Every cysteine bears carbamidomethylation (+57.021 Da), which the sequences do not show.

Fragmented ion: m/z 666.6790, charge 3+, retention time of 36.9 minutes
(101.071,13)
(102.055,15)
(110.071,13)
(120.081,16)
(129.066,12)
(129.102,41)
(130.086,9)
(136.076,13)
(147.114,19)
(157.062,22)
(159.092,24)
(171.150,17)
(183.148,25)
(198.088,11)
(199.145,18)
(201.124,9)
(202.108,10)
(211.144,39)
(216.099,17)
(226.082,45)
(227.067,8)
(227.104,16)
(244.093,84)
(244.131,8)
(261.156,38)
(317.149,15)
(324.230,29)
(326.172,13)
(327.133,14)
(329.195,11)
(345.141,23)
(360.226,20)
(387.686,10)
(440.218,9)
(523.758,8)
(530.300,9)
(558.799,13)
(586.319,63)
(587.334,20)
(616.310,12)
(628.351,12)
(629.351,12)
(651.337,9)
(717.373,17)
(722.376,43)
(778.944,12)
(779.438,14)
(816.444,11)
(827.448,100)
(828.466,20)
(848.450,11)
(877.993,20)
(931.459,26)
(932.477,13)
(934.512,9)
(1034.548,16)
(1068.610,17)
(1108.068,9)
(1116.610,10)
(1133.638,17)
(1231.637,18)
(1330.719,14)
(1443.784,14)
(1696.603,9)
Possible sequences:
1. [Acetyl]-SNTPILVDGKDVMPEVNK (prob. 99%)
PTMs: acetylation on the N-terminus; Molecular formula: C86H144N22O30S; Calculated monoisotopic mass: 1997.0139 Da; Backbone bonds with an ion: 12 of 17; Protein: Glucose-6-phosphate isomerase (GPI, P06744); Residues: 107-124; Precursor neutral mass: 1997.015 Da
Explained peaks:
102.055,a1
129.102,y1-H2O
130.086,y1-NH3
147.114,y1
183.148,int. PI-CO
211.144,int. PI
216.099,a2
226.082,b2-H2O
227.067,b2-NH3
227.104,int. PE
244.093,b2
244.131,y2-NH3
261.156,y2
317.149,a3
324.230,int. PIL
326.172,int. PEV
327.133,b3-H2O
345.141,b3
360.226,y3
440.218,int. PEVN
558.799,y10++
586.319,y5
616.310,y11++
651.337,b6-NH3
717.373,y6
722.376,y13++
816.444,y7
827.448,y15++
931.459,y8

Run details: The sample originates from Homo sapiens. The proteins underwent trypsin digestion. Fragmentation used: HCD.